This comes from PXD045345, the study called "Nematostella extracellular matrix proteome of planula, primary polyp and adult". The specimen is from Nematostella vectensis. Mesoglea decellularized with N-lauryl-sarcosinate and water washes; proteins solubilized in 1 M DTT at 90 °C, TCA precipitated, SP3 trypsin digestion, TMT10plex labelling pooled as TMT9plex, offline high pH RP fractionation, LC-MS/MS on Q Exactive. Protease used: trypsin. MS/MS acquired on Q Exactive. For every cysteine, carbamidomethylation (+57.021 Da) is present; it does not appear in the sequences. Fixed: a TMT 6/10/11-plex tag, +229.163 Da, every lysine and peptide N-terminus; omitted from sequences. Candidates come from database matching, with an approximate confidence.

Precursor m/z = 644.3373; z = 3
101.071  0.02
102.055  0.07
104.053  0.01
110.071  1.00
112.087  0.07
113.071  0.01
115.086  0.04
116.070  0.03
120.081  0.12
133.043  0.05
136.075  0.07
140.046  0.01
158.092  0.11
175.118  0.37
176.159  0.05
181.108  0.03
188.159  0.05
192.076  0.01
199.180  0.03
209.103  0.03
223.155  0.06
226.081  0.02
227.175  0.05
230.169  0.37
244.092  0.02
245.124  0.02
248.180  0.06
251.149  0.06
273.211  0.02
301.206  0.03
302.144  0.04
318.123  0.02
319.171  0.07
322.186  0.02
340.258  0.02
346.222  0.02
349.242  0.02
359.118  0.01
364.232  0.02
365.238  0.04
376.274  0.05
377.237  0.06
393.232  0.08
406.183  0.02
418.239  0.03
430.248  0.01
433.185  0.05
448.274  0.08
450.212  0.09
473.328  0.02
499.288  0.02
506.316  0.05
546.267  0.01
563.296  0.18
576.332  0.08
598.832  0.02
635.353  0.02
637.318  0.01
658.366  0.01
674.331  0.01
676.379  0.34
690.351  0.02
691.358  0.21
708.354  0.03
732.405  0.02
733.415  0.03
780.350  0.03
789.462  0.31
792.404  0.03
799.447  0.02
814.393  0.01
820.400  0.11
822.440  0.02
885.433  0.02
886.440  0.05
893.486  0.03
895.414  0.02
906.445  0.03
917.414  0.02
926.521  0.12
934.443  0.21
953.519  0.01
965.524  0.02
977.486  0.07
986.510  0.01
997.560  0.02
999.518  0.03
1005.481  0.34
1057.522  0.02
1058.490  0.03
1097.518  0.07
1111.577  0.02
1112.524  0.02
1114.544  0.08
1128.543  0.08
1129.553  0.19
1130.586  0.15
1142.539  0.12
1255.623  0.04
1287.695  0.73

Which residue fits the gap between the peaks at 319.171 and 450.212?
A difference of 131.041 is observed; it matches methionine (M), residue mass 131.040.

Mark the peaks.
110.071: immonium H | 175.118: y1 | 230.169: whole tag | 676.379: y6 | 1005.481: b7 | 789.462: y7 | 691.358: b4 | 934.443: b6 | 563.296: y5 | 120.081: immonium F | 926.521: y8 | 1142.539: b8 | 158.092: y1-NH3 | 820.400: b5 | 450.212: y4 | 576.332: b3 | 448.274: b2 | 1114.544: a8 | 102.055: immonium E | 319.171: y3 | 112.087: immonium R-NH3 | 977.486: a7 | 251.149: int(HL) | 377.237: b1 | 223.155: int(HL-CO) | 433.185: y4-NH3 | 227.175: int(LI) | 302.144: y3-NH3 | 1255.623: b9 | 209.103: int(AH) | 181.108: int(AH-CO) | 199.180: int(LI-CO) | 906.445: a6 | 792.404: a5 | 322.186: int(AHL) | 244.092: int(QD) | 499.288: y9^2 | 997.560: y9 | 917.414: b6-NH3 | 245.124: y2-NH3 | 101.071: immonium Q | 364.232: int(HLI) | 349.242: a1 | 340.258: int(LII) | 359.118: int(DEN) | 674.331: b4-NH3 | 104.053: immonium M | 546.267: y5-NH3 | 658.366: y6-H2O

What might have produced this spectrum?
FAQDENAHLIIMGSR
Match probability: 99%